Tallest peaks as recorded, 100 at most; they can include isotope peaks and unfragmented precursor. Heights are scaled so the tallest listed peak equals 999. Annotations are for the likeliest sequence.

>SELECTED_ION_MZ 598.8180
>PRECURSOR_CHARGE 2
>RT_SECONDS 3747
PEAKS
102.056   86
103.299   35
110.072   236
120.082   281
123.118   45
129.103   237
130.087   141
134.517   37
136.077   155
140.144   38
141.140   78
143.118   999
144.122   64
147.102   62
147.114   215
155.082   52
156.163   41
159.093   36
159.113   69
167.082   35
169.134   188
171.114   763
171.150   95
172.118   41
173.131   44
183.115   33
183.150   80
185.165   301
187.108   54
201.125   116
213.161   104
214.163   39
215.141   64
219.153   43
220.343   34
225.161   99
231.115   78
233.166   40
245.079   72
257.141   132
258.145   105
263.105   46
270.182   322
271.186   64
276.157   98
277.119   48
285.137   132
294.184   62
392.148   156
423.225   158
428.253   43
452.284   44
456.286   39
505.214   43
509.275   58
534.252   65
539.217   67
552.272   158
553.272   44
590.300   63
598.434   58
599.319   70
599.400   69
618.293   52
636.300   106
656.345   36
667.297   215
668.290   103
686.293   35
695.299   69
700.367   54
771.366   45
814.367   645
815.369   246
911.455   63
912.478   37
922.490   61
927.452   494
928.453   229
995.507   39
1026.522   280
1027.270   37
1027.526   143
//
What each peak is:
* 102.056 = imm(E)
* 120.082 = imm(F)
* 129.103 = y1-H2O
* 130.087 = y1-NH3
* 143.118 = a2
* 144.122 = a2 isotope
* 147.114 = y1
* 171.114 = b2
* 172.118 = b2 isotope
* 185.165 = int VL-CO
* 213.161 = int VL
* 214.163 = int VL isotope
* 245.079 = int DE
* 258.145 = y2-H2O
* 263.105 = int FD
* 270.182 = b3
* 271.186 = b3 isotope
* 276.157 = y2
* 277.119 = int EF
* 392.148 = int FDE
* 423.225 = y3
* 539.217 = int FDEF
* 552.272 = y4
* 553.272 = y4 isotope
* 590.300 = precursor-NH3++
* 667.297 = y5
* 814.367 = y6
* 815.369 = y6 isotope
* 927.452 = y7
* 928.453 = y7 isotope
* 1026.522 = y8
* 1027.526 = y8 isotope
Ranked matches:
#1 AVVLFDEFEK, high
Mods: none
Monoisotopic mass: 1195.6125 Da
Mass error: +7.5 ppm
Bond coverage: 8 of 9
Taxon: Saccharomyces cerevisiae
Observed mass: 1195.621 Da
Peptide ends: one end was not made by the enzyme
Residues the ladder does not order: A1-V2

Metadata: Derived from Saccharomyces cerevisiae. Experimental condition: material: mitochondria; genotype: fmp40 deletion; method: Orbitrap Exploris 480, DDA positive mode. Proteolysis: trypsin. Fragmented using HCD.